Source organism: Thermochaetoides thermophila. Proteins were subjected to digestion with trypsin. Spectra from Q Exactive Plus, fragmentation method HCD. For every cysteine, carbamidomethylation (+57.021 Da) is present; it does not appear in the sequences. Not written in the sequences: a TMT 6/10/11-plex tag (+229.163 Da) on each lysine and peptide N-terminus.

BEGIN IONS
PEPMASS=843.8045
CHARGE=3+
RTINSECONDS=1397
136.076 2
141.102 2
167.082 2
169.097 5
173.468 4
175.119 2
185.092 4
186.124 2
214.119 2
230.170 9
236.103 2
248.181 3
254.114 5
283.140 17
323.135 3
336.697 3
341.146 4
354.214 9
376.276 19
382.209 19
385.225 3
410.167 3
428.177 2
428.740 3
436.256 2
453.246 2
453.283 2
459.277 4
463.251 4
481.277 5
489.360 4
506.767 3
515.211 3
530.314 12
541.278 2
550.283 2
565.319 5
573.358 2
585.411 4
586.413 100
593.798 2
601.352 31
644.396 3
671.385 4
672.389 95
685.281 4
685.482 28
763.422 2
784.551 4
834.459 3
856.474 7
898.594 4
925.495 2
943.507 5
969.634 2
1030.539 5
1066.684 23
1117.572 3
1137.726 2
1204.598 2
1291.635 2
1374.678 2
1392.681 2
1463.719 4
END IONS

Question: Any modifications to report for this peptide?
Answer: Nope.

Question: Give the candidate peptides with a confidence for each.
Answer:
  ASAAAAPSSSSSSTAPANVVPIK, 0.99

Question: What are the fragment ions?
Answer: y3 (586.413); b6 (672.389); b5 (601.352); y4 (685.482); y8 (1066.684); int. PANV (382.209); y1 (376.276); int. PAN (283.140); b4 (530.314); whole tag (230.170); b8 (856.474); int. PANVV (481.277); int. AP (169.097); b9 (943.507); b10 (1030.539); y2 (489.360); y6 (898.594); b3 (459.277); int. PS (185.092); b15 (1463.719); y5 (784.551); a6 (644.396); b11 (1117.572); b14 (1392.681); b12 (1204.598); int. AP-CO (141.102); b13 (1291.635); int. NV-CO (186.124); a5 (573.358); y7 (969.634); int. NV (214.119); y9 (1137.726); int. PS-H2O (167.082); b9-H2O (925.495); b14-H2O (1374.678)

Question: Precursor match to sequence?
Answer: Calculation gives m/z 843.8023, hence an error of +2.6 ppm.

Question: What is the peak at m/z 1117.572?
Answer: You are looking at b11 at m/z 1117.572, which corresponds to the first 11 residues (ASAAAAPSSSS), charge 1+.

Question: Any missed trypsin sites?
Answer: Count: 0.